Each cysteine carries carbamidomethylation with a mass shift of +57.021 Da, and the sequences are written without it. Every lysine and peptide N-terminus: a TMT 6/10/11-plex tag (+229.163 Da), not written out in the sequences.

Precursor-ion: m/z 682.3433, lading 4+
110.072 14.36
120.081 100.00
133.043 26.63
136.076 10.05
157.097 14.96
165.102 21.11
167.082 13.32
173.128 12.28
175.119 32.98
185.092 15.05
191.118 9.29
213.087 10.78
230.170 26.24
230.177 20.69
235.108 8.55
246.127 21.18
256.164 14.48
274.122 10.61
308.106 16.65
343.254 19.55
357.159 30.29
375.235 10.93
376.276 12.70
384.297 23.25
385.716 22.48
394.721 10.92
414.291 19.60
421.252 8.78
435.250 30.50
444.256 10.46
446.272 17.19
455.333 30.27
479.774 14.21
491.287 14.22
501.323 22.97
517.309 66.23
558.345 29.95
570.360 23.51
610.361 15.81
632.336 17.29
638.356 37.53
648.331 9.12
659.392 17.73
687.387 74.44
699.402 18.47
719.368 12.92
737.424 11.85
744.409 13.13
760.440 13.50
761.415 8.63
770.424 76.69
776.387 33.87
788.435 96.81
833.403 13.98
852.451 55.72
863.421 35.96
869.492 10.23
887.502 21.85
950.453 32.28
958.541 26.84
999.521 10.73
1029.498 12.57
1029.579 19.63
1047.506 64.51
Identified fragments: 175.119 (y1) | 375.235 (y3) | 446.272 (y4) | 517.309 (y5) | 632.336 (y6) | 719.368 (y7) | 776.387 (y8) | 863.421 (y9) | 950.453 (y10) | 1047.506 (y11) | 343.254 (b1) | 414.291 (b2) | 501.323 (b3) | 558.345 (b4) | 687.387 (b5) | 788.435 (b6) | 887.502 (b7) | 958.541 (b8) | 1029.579 (b9) | 1029.498 (y11-H2O) | 770.424 (b6-H2O) | 869.492 (b7-H2O) | 659.392 (a5) | 760.440 (a6) | 157.097 (int(PS-CO)) | 167.082 (int(PS-H2O)) | 185.092 (int(PS)) | 246.127 (int(CL-CO)) | 274.122 (int(CL)) | 308.106 (int(FC)) | 120.081 (imm(F)) | 133.043 (imm(C(cam))) | 230.170 (cleaved tag)
Putative peptide: LASGETVAAFCLTEPSSGSDAASIR
Match probability: 0.99
PTMs: only the fixed ones
Calculated mass: 2725.3432 Da
Mass error: +0.3 ppm
Matched intensity: 65%
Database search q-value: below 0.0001
From protein: Very long-chain specific acyl-CoA dehydrogenase, mitochondrial (ACADVL, P49748)
Protein positions: 205-229
Species: Homo sapiens
Measured neutral mass: 2725.344 Da
Residues whose order the peaks leave open: F10-E14, S23-I24

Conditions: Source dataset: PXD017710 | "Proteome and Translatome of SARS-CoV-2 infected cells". organism=Homo sapiens. Conditions of this sample: run type: fraction series; material: cells; fraction: 4. Proteins were subjected to digestion with trypsin. Instrument and fragmentation method: Q Exactive HF, HCD.